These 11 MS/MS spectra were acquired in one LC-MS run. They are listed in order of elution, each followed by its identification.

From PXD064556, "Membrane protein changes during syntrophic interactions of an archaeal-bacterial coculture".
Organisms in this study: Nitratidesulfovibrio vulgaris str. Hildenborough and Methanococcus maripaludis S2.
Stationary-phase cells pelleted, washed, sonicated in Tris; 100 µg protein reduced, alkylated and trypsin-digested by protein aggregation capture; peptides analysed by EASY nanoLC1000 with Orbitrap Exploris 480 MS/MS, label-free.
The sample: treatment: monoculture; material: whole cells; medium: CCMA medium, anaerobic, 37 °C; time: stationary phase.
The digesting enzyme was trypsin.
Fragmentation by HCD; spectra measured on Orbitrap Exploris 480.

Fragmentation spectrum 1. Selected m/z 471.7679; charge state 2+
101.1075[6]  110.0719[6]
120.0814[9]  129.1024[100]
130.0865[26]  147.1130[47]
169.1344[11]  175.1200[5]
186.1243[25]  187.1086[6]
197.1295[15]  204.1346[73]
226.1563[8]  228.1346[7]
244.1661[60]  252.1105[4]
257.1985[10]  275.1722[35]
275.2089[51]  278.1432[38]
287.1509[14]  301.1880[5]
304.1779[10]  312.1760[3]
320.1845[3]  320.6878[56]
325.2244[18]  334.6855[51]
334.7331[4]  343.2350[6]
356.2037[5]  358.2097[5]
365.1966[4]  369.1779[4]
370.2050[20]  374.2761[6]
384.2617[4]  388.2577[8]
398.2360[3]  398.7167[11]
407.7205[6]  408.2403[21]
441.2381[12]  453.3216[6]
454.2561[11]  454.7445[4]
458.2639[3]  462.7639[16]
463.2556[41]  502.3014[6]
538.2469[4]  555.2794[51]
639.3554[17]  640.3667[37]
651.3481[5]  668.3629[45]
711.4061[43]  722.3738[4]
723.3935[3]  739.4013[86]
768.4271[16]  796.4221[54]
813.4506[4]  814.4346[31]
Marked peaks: 129.1024 y1-H2O | 739.4013 b6 | 204.1346 y2 | 796.4221 b7 | 555.2794 b4 | 334.6855 b5^2+ | 147.1130 y1 | 668.3629 b5 | 711.4061 a6 | 463.2556 p-NH3^2+ | 278.1432 b4^2+ | 640.3667 a5 | 275.1722 y3 | 130.0865 y1-NH3 | 186.1243 y2-H2O | 370.2050 b6^2+ | 639.3554 y6 | 768.4271 a7 | 462.7639 p-H2O^2+ | 287.1509 b2-NH3 | 441.2381 b3 | 398.7167 b7^2+ | 304.1779 b2 | 120.0814 imm F | 388.2577 y4 | 228.1346 int NL | 502.3014 y5 | 187.1086 y2-NH3 | 101.1075 imm K | 110.0719 imm H | 365.1966 int HNL | 252.1105 int HN | 722.3738 b6-NH3 | 538.2469 b4-NH3 | 320.1845 y6^2+ | 398.2360 y7^2+
Putative peptide: FRHNLAGK
ID confidence: 99%
Molecular formula: C42H67N15O10
Theoretical neutral mass: 941.5195 Da
Residues the ladder does not order: none

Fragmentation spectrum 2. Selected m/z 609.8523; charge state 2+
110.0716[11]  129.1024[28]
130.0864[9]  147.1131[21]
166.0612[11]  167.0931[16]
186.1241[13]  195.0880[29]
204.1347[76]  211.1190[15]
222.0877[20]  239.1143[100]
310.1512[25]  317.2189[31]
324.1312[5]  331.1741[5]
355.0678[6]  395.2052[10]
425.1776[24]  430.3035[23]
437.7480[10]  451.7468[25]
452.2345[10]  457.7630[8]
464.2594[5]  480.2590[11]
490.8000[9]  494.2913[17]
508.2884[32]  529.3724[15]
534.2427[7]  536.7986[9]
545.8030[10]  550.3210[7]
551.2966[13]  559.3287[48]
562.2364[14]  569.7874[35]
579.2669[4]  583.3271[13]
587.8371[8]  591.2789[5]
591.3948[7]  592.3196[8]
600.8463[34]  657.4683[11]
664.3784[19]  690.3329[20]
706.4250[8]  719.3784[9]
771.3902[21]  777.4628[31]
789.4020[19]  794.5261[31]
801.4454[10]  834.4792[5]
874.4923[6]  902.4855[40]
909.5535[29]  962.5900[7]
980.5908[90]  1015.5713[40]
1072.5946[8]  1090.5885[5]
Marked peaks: 239.1143 b2 | 980.5908 y9 | 204.1347 y2 | 559.3287 y10^2+ | 902.4855 b8 | 1015.5713 b9 | 600.8463 p-H2O^2+ | 508.2884 b9^2+ | 317.2189 y3 | 794.5261 y7 | 909.5535 y8 | 129.1024 y1-H2O | 451.7468 b8^2+ | 310.1512 b3 | 425.1776 b4 | 430.3035 y4 | 771.3902 b7-H2O | 147.1131 y1 | 690.3329 b6 | 789.4020 b7 | 529.3724 y5 | 211.1190 a2 | 562.2364 b5 | 186.1241 y2-H2O | 480.2590 int DHKV | 657.4683 y6 | 110.0716 imm H | 395.2052 b7^2+ | 130.0864 y1-NH3 | 536.7986 b10^2+ | 490.8000 y9^2+ | 1072.5946 b10 | 534.2427 a5 | 550.3210 y10-H2O^2+ | 874.4923 a8 | 324.1312 int HAD
Putative peptide: THADHKVLIGK
ID confidence: 99%
Molecular formula: C54H91N17O15
Theoretical neutral mass: 1217.6881 Da
Residues the ladder does not order: none

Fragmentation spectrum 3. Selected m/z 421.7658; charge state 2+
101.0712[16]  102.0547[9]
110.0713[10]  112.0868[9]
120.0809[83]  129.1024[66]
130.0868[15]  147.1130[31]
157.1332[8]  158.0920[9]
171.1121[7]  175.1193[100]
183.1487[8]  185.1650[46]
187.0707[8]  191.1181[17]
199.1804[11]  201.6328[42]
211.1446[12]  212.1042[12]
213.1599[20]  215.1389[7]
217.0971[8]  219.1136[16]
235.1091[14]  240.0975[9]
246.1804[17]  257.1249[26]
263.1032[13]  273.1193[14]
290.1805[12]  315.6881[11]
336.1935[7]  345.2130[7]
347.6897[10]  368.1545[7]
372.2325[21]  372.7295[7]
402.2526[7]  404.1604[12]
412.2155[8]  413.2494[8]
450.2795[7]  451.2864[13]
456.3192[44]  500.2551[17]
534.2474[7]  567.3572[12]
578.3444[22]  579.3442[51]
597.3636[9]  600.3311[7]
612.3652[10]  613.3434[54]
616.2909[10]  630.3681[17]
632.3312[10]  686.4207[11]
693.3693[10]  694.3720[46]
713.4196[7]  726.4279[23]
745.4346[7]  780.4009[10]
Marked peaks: 175.1193 y1 | 613.3434 y5-NH3 | 185.1650 a2 | 726.4279 y6-NH3 | 372.2325 y6^2+ | 213.1599 b2 | 500.2551 y4-NH3 | 630.3681 y5 | 315.6881 y5^2+ | 158.0920 y1-NH3 | 112.0868 imm R-NH3 | 413.2494 p-NH3^2+
Putative peptide: VLIDRAR
ID confidence: 98%
Molecular formula: C36H67N13O10
Theoretical neutral mass: 841.5134 Da
Residues the ladder does not order: I3-A6

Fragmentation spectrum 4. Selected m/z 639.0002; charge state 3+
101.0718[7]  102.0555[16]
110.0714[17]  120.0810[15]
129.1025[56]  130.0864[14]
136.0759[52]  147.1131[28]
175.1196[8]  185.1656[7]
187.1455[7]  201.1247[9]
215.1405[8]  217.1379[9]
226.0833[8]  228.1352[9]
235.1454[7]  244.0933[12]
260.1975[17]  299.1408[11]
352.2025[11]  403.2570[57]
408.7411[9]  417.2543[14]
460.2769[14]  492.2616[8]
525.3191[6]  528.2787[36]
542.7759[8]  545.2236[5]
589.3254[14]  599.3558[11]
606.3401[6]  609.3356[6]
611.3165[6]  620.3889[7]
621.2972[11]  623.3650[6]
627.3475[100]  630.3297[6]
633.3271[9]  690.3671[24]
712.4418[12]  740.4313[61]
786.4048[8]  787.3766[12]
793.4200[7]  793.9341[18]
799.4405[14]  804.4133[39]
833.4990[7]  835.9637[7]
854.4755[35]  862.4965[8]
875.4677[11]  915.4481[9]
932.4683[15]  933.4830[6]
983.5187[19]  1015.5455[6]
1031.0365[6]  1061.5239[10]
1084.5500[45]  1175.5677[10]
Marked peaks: 627.3475 b5 | 740.4313 b6 | 129.1025 y1-H2O | 804.4133 y7 | 528.2787 b4 | 854.4755 b7 | 147.1131 y1 | 690.3671 y6 | 983.5187 b8 | 260.1975 y2 | 102.0555 imm E | 932.4683 y8 | 589.3254 y5 | 460.2769 y4 | 130.0864 y1-NH3 | 712.4418 a6 | 787.3766 y7-NH3 | 244.0933 int NE | 599.3558 a5 | 1175.5677 y10 | 1061.5239 y9 | 228.1352 int LN | 915.4481 y8-NH3 | 633.3271 p-NH3^3+ | 492.2616 b8^2+ | 786.4048 y7-H2O | 226.0833 int NE-H2O | 101.0718 imm Q | 609.3356 b5-H2O
Putative peptide: RLEEVLNEQNTEAEIK
ID confidence: 99%
Molecular formula: C80H135N23O31
Theoretical neutral mass: 1913.9694 Da
Residues the ladder does not order: R1-E4, A13-E14

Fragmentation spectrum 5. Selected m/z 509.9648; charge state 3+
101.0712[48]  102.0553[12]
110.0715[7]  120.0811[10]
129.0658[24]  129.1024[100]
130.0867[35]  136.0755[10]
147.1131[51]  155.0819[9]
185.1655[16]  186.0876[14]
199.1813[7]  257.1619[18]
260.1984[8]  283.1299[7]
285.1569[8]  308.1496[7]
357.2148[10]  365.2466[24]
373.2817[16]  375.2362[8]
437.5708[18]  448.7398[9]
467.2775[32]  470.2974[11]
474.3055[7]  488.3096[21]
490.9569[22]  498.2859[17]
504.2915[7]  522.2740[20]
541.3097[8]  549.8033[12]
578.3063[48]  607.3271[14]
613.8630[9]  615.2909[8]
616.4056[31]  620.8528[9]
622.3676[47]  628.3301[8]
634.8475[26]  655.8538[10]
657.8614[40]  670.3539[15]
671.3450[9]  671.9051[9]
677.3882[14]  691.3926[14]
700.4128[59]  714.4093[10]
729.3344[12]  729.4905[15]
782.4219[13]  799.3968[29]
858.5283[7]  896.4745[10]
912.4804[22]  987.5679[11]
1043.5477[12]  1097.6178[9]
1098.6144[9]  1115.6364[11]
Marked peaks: 129.1024 y1-H2O | 700.4128 y12^2+ | 147.1131 y1 | 578.3063 b11^2+ | 101.0712 a2 | 622.3676 y10^2+ | 130.0867 y1-NH3 | 467.2775 y12^3+ | 616.4056 y5 | 799.3968 b8 | 634.8475 b12^2+ | 365.2466 y6^2+ | 129.0658 b2 | 490.9569 y13^3+ | 912.4804 b9 | 488.3096 y4 | 257.1619 a4 | 373.2817 y3 | 670.3539 b7 | 729.4905 y6 | 691.3926 b13^2+ | 186.0876 b3 | 102.0553 imm E | 549.8033 y9-NH3^2+ | 470.2974 y4-H2O | 1115.6364 y9 | 987.5679 y8 | 357.2148 int IKD | 671.9051 y11^2+ | 1098.6144 y9-NH3 | 1097.6178 y9-H2O | 285.1569 b4 | 260.1984 y2 | 541.3097 b6 | 858.5283 y7 | 504.2915 p-NH3^3+
Putative peptide: GAGVKQEEIKDLLK
ID confidence: 99%
Molecular formula: C67H118N18O22
Theoretical neutral mass: 1526.8668 Da
Residues the ladder does not order: none

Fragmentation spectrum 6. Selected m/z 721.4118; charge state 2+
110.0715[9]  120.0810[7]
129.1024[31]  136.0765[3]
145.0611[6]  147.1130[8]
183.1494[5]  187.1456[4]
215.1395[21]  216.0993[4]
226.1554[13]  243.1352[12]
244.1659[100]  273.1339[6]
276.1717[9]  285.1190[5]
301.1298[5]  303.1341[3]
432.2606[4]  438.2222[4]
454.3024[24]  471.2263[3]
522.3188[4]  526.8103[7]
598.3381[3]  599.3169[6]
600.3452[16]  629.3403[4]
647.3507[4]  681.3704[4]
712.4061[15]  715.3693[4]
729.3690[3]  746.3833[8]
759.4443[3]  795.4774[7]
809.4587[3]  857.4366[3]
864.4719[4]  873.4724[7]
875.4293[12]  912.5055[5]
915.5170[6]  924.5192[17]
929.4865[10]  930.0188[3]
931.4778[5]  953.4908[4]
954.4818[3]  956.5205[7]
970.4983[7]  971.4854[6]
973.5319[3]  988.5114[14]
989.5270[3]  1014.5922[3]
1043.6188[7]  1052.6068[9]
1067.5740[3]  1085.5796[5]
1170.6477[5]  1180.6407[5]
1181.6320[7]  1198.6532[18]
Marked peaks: 244.1659 y2 | 129.1024 y1-H2O | 454.3024 y4 | 215.1395 a2 | 1198.6532 b10 | 924.5192 y8 | 600.3452 y10^2+ | 712.4061 p-H2O^2+ | 988.5114 b8 | 226.1554 y2-H2O | 243.1352 b2 | 875.4293 b7 | 1052.6068 y9 | 276.1717 int FK | 147.1130 y1 | 970.4983 b8-H2O | 795.4774 y7 | 526.8103 y9^2+ | 120.0810 imm F | 1181.6320 b10-NH3 | 971.4854 b8-NH3 | 1180.6407 b10-H2O | 1085.5796 b9 | 647.3507 b5 | 629.3403 b5-H2O | 438.2222 b7^2+
Putative peptide: EIFKENNIPIPK
ID confidence: 99%
Molecular formula: C67H108N16O19
Theoretical neutral mass: 1440.7977 Da
Residues the ladder does not order: E1-I2

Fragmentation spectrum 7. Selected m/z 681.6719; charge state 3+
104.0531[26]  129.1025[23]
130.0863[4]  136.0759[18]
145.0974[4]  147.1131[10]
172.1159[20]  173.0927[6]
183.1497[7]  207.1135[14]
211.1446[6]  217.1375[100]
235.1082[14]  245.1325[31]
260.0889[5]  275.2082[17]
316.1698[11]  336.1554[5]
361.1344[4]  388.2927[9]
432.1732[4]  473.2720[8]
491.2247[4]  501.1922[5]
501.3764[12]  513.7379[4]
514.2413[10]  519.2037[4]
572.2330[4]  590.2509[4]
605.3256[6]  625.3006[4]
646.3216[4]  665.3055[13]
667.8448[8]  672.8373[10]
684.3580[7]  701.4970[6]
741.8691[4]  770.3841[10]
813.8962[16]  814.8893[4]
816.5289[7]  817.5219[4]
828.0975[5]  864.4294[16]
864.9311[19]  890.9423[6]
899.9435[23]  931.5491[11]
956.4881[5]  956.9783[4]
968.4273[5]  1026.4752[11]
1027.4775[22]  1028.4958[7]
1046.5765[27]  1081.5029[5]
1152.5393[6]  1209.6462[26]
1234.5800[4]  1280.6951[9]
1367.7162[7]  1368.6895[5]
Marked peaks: 217.1375 a2 | 245.1325 b2 | 1046.5765 y9 | 104.0531 imm M | 1209.6462 y10 | 129.1025 y1-H2O | 899.9435 y17^2+ | 864.9311 y16^2+ isotope | 136.0759 imm Y | 275.2082 y2 | 813.8962 y15^2+ | 864.4294 y16^2+ | 207.1135 int AY-CO | 235.1082 int AY | 501.3764 y4 | 316.1698 b3 | 931.5491 y8 | 770.3841 y14^2+ | 147.1131 y1 | 1280.6951 y11 | 388.2927 y3 | 816.5289 y7 | 1367.7162 y12 | 684.3580 y12^2+ | 605.3256 y10^2+ | 701.4970 y6 | 173.0927 int AT | 890.9423 y17-H2O^2+ | 260.0889 int SGD | 956.4881 y18^2+ | 361.1344 int TSGD | 145.0974 int AT-CO | 741.8691 y13^2+ | 130.0863 y1-NH3
Putative peptide: MLATSGDSAYDDDSILIKK
ID confidence: 99%
Molecular formula: C87H143N21O33S
Theoretical neutral mass: 2041.9878 Da
Residues the ladder does not order: S14-I15

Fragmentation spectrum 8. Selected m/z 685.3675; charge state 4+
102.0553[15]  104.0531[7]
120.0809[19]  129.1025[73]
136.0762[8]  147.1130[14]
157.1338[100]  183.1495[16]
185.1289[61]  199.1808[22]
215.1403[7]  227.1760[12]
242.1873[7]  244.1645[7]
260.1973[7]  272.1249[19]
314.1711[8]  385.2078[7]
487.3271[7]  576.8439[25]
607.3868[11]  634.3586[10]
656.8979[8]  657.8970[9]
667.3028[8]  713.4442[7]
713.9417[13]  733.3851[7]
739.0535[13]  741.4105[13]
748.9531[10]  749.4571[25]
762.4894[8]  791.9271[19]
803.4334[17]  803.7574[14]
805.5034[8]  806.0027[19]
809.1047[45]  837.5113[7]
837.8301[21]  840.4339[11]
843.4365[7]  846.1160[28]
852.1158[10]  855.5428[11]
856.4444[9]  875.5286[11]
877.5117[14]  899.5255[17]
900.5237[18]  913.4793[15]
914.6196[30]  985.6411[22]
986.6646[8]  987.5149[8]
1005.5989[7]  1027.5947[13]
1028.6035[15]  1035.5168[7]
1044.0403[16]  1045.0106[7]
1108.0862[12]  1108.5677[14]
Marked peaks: 157.1338 a2 | 129.1025 y1-H2O | 185.1289 b2 | 809.1047 y20^3+ | 576.8439 y9^2+ | 120.0809 imm F | 791.9271 y13^2+ | 1044.0403 y17^2+ | 102.0553 imm E | 913.4793 y15^2+ | 877.5117 y7 | 147.1130 y1 | 739.0535 y18^3+ | 741.4105 y12^2+ | 1108.0862 y18^2+ | 852.1158 y21^3+ | 634.3586 y10^2+ | 856.4444 y14^2+ | 314.1711 b3 | 762.4894 y6 | 1035.5168 y17-NH3^2+ | 1005.5989 y8 | 487.3271 y4 | 244.1645 y4^2+ | 260.1973 y2 | 242.1873 y2-H2O
Putative peptide: ALEPIKNFNETDVDFKDFKLNLK
ID confidence: 99%
Molecular formula: C126H196N30O38
Theoretical neutral mass: 2737.4327 Da
Residues the ladder does not order: A1-L2, P4-I5, N7-F8, D12-V13, F18-K19, L20-N21

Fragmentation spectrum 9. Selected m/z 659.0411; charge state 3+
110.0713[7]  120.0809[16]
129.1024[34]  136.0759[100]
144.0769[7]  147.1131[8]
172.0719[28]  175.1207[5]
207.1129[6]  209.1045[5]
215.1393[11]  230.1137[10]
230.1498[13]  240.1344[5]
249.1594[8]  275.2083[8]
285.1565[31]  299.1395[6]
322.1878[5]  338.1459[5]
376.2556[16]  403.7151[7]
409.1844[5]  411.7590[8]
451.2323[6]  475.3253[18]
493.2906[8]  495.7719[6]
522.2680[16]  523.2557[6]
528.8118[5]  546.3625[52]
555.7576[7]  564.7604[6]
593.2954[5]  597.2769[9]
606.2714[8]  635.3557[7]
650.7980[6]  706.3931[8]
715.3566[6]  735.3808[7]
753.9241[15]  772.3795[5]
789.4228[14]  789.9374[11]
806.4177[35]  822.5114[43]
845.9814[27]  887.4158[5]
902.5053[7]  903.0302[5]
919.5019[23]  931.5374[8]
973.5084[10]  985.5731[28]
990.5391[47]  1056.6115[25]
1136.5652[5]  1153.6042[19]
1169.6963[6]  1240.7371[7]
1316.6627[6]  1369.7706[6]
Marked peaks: 136.0759 imm Y | 546.3625 y5 | 990.5391 b10 | 822.5114 y7 | 806.4177 b8 | 129.1024 y1-H2O | 285.1565 b3 | 172.0719 b2 | 985.5731 y8 | 845.9814 y15^2+ | 1056.6115 y9 | 919.5019 b9 | 1153.6042 b11 | 475.3253 y4 | 376.2556 y3 | 753.9241 y13^2+ | 230.1498 int TK | 973.5084 b10-NH3 | 147.1131 y1 | 411.7590 y7^2+ | 493.2906 y8^2+ | 275.2083 y2 | 144.0769 a2 | 735.3808 b7 | 110.0713 imm H | 1240.7371 y11 | 403.7151 b8^2+ | 1316.6627 b12 | 1169.6963 y10 | 451.2323 int IAHE | 1369.7706 y12 | 495.7719 b10^2+ | 338.1459 int AHE | 322.1878 int IAH | 528.8118 y9^2+ | 209.1045 int AH | 409.1844 int AHEA
Putative peptide: NGIIAHEAIAYYIAVTKK
ID confidence: 99%
Molecular formula: C92H147N23O25
Theoretical neutral mass: 1974.0938 Da
Residues the ladder does not order: N1-G2, I4-A5

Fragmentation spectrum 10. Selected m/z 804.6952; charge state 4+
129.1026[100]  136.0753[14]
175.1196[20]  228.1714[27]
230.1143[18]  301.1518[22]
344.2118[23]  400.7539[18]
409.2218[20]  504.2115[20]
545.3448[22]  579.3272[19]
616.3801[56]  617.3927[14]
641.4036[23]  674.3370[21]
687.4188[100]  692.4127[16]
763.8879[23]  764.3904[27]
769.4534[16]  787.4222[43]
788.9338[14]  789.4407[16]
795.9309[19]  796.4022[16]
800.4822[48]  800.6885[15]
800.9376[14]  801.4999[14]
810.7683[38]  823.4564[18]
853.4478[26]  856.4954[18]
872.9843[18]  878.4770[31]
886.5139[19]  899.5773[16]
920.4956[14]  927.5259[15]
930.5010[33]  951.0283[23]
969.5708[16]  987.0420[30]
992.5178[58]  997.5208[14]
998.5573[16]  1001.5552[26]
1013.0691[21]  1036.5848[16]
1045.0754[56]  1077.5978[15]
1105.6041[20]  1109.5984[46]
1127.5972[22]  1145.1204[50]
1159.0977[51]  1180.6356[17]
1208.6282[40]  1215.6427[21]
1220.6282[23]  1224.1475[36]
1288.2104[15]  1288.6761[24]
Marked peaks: 687.4188 y6 | 616.3801 y5 | 1045.0754 y18^2+ | 1159.0977 b21^2+ | 1145.1204 y20^2+ | 1109.5984 y19^2+ | 787.4222 y21^3+ | 1208.6282 b22^2+ | 1224.1475 y22^2+ | 228.1714 b2 | 1001.5552 y17^2+ | 951.0283 y16^2+ | 641.4036 b6 | 344.2118 y6^2+ | 1127.5972 b11 | 301.1518 int TQA | 545.3448 y4 | 1013.0691 y18-CH4SO^2+ | 1215.6427 y22-NH3^2+ | 175.1196 y1 | 886.5139 y15^2+ | 856.4954 b8 | 400.7539 y7^2+ | 230.1143 int TQ | 1180.6356 y21^2+ | 899.5773 y8 | 769.4534 b7 | 998.5573 b10 | 1077.5978 y19-CH4SO^2+ | 927.5259 b9 | 920.4956 y25^3+
Putative peptide: VKTQAIQSAAESTEM(+15.99)LLRIDDVIAAEKLR
ID confidence: 99%
Molecular formula: C137H239N39O47S
Theoretical neutral mass: 3214.7231 Da
Residues the ladder does not order: V1-K2, T3-Q4, A5-I6, M15-D21, E26-L28
Probable co-eluting peptide: IGSMDINGELGISFR [z=2] - 409.2218 y3 | 504.2115 b5 | 579.3272 y5 | 692.4127 y6 | 878.4770 y8 | 992.5178 y9 | 1105.6041 y10 | 1220.6282 y11

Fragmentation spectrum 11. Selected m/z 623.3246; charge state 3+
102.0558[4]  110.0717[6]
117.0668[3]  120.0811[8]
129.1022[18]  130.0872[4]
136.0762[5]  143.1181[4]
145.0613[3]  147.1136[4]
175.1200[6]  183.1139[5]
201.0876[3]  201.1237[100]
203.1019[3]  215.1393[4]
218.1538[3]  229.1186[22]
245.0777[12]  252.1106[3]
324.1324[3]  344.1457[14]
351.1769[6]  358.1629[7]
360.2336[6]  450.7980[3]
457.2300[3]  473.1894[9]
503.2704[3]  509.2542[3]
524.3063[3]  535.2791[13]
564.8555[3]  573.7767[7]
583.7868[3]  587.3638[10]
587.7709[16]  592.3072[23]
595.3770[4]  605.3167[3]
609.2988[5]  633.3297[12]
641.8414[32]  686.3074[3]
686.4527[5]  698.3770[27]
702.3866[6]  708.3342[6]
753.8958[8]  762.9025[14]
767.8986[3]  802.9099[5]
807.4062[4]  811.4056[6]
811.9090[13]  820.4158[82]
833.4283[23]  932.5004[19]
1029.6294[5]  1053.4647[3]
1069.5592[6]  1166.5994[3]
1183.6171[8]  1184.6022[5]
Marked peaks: 201.1237 a2 | 820.4158 y14^2+ | 641.8414 y11^2+ | 698.3770 y12^2+ | 592.3072 y10^2+ | 833.4283 y7 | 229.1186 b2 | 932.5004 y8 | 344.1457 b3 | 762.9025 y13^2+ | 535.2791 y9^2+ | 811.9090 y14-NH3^2+ | 245.0777 int DE | 633.3297 y11-NH3^2+ | 587.3638 y5 | 473.1894 b4 | 1183.6171 y10 | 753.8958 y13-H2O^2+ | 358.1629 int LDE | 1069.5592 y9 | 110.0717 imm H | 702.3866 y6 | 811.4056 y14-H2O^2+ | 175.1200 y1 | 351.1769 int VNH | 360.2336 y3 | 102.0558 imm E | 509.2542 b9-H2O^2+ | 583.7868 b10^2+ | 457.2300 int DEIV | 252.1106 int NH
Putative peptide: DLDEIVNHVMDNIGKR
ID confidence: 90%
Molecular formula: C78H130N24O27S
Theoretical neutral mass: 1866.9258 Da
Residues the ladder does not order: D1-L2, N12-I13, G14-K15